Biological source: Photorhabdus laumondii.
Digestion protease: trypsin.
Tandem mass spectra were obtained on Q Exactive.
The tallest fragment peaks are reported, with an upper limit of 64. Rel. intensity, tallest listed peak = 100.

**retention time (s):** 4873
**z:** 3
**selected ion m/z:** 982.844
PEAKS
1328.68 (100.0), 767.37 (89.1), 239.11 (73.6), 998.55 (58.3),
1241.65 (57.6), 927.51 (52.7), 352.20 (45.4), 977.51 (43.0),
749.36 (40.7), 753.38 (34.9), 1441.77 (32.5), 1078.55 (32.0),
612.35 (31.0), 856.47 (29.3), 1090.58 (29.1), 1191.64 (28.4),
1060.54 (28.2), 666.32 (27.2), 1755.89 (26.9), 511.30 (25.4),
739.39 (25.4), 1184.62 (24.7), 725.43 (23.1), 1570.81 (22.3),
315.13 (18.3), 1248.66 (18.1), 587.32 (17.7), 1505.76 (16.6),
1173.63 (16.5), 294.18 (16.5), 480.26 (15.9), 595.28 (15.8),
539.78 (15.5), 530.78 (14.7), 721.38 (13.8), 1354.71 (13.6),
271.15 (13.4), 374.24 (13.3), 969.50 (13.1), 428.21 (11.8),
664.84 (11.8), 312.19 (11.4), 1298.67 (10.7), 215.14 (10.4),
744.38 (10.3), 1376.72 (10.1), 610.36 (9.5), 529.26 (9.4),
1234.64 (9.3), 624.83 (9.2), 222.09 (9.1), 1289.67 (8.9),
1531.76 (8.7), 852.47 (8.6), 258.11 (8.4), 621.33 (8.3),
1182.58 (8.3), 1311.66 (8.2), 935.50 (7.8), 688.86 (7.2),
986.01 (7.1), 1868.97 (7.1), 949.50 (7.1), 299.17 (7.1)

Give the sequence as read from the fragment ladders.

Precursor m/z 982.844 at 3+ works out to 2945.510 Da neutral mass.

y series, read from the C-terminus, beginning at water plus a proton (19.018):
y ion 374.24: +355.22 = a stretch that the mass alone does not identify
y ion 511.30: +137.06 = H
y ion 612.35: +101.05 = T
y ion 725.43: +113.08 = L/I
y ion 856.47: +131.04 = M
y ion 927.51: +71.04 = A
y ion 998.55: +71.04 = A
y ion 1184.62: +186.07 = W
y ion 1241.65: +57.03 = G
y ion 1328.68: +87.03 = S
y ion 1441.77: +113.09 = L/I
y ion 1570.81: +129.04 = E
y ion 1755.89: +185.08 = perhaps A + N, or G + Q (order unknown)
y ion 1868.97: +113.08 = L/I
Last y ion to MH+: 1077.55 = a stretch that the mass alone does not identify

b series, read from the N-terminus, beginning at a proton (1.007):
b2 239.11: +238.10 = perhaps H + T (order unknown)
b3 352.20: +113.09 = L/I
b4 480.26: +128.06 = Q
b5 595.28: +115.02 = D
b6 666.32: +71.04 = A
b7 767.37: +101.05 = T
b9 977.51: +210.14 = perhaps L/I + P (order unknown)
b10 1078.55: +101.04 = T
b11 1191.64: +113.09 = L/I
b12 1248.66: +57.02 = G
b13 1376.72: +128.06 = Q
b14 1505.76: +129.04 = E

Together the steps give [238.10 Da]LQDAT[210.14 Da]TLGQELSGWAAMLTH[355.22 Da], with each open stretch written as its mass. Any L could be I.

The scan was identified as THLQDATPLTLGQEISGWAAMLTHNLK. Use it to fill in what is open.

The gap of 238.10 is TH, calculated 238.107.
The gap of 210.14 is PL, calculated 210.137.
The gap of 355.22 is NLK, calculated 355.222.
The peptide's calculated mass is 2945.507 Da.

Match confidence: confident
Annotated peaks: y3 = 374.24, y4 = 511.30, y5 = 612.35, y6 = 725.43, y7 = 856.47, y8 = 927.51, y9 = 998.55, y10 = 1184.62, y11 = 1241.65, y11^2 = 621.33, y12 = 1328.68, y12^2 = 664.84, y13 = 1441.77, y13^2 = 721.38, y14 = 1570.81, y16 = 1755.89, y17 = 1868.97, y20^2 = 1090.58, y25^2 = 1354.71, b2 = 239.11, b3 = 352.20, b4 = 480.26, b5 = 595.28, b6 = 666.32, b7 = 767.37, b9 = 977.51, b10 = 1078.55, b10^2 = 539.78, b11 = 1191.64, b12 = 1248.66, b12^2 = 624.83, b13 = 1376.72, b13^2 = 688.86, b14 = 1505.76, b14^2 = 753.38, y12-NH3 = 1311.66, b7-H2O = 749.36, b10-H2O = 1060.54, b10-H2O^2 = 530.78, b11-H2O = 1173.63, b11-H2O^2 = 587.32, b14-H2O^2 = 744.38, a9 = 949.50, int LT = 215.14, int QE = 258.11, int TPL-H2O = 294.18, int LGQ = 299.17, int TPL = 312.19, int QDA = 315.13, int LQDA = 428.21, int PLTLGQ = 610.36